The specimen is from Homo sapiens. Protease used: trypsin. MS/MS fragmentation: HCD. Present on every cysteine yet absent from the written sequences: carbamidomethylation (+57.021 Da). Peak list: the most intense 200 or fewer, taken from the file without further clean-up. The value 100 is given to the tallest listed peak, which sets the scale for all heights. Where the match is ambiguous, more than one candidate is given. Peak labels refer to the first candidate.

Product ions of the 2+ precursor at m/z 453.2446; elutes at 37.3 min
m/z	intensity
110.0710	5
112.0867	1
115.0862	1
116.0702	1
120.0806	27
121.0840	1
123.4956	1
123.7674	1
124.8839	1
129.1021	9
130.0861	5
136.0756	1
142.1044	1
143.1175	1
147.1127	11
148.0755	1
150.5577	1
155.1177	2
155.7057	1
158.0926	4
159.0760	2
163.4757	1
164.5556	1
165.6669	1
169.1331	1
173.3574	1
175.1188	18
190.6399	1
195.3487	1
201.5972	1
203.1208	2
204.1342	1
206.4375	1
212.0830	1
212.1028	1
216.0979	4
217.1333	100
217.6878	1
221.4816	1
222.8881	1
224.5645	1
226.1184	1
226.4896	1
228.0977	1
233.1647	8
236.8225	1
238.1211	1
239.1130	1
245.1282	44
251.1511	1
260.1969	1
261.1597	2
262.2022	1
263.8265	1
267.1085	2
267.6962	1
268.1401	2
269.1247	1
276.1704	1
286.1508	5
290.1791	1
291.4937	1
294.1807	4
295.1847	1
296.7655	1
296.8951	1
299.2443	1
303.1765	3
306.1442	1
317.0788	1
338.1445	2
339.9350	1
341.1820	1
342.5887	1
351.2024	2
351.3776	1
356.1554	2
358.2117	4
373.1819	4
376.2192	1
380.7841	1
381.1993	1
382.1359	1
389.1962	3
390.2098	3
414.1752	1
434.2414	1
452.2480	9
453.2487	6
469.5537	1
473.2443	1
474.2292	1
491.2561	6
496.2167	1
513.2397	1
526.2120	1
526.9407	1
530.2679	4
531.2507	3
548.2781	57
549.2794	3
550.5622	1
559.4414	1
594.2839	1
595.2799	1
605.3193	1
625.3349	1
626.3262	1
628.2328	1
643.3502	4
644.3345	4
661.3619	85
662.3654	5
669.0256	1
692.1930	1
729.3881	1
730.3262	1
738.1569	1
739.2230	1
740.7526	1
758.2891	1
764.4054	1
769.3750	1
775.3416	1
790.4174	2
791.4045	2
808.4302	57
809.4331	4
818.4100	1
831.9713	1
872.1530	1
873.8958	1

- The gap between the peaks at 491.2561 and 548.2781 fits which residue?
  The interval measures 57.0220 and matches glycine (G), residue mass 57.0215.

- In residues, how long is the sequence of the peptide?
  Peptide length = 8 residues.

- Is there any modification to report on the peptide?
  No, there is none to report.

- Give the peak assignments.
  175.1188: y(1) +R
303.1765: y(2) +Q
390.2098: y(3) +S
491.2561: y(4) +T
548.2781: y(5) +G
661.3619: y(6) +L
808.4302: y(7) +F
245.1282: b(2) +PF
358.2117: b(3) +L
158.0926: y(1)-NH3
286.1508: y(2)-NH3
373.1819: y(3)-NH3
473.2443: y(4)-H2O
474.2292: y(4)-NH3
530.2679: y(5)-H2O
531.2507: y(5)-NH3
643.3502: y(6)-H2O
644.3345: y(6)-NH3
790.4174: y(7)-H2O
791.4045: y(7)-NH3
217.1333: a(2)
453.2487: parent 2+
159.0760: GT internal
216.0979: SQ internal
233.1647: FL-CO internal
261.1597: FL internal
112.0867: imm R-NH3
120.0806: imm F
121.0840: imm F 13C
549.2794: y(5) 13C
662.3654: y(6) 13C
809.4331: y(7) 13C

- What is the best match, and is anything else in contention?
  PFLGTSQR (99%)

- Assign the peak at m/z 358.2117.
  m/z 358.2117 = b(3); the first 3 residues (PFL), charge 1+.